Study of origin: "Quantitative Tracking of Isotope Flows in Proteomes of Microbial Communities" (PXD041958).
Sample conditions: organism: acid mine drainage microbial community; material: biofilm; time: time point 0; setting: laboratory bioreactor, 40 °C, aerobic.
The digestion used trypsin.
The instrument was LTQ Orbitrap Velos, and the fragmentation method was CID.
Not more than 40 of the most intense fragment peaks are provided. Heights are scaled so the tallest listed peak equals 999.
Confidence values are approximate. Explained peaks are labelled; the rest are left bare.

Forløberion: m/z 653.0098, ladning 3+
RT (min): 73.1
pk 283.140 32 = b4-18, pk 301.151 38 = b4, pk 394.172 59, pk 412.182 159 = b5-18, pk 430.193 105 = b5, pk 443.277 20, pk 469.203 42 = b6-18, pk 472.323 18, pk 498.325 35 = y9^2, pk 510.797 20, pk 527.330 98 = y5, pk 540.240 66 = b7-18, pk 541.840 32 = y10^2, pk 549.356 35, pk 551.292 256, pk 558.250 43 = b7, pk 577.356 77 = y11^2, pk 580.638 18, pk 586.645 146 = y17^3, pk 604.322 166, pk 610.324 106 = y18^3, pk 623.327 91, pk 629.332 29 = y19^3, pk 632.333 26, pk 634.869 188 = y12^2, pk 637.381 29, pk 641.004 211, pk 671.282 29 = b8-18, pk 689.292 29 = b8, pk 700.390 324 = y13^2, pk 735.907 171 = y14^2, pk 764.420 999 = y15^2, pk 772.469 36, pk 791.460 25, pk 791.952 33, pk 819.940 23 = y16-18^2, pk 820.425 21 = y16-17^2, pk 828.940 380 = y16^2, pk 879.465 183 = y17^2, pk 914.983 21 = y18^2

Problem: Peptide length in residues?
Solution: It has 20 residues.

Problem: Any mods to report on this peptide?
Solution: None.

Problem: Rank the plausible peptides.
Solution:
#1 AGATEGAMDASNLLKPALAR, very high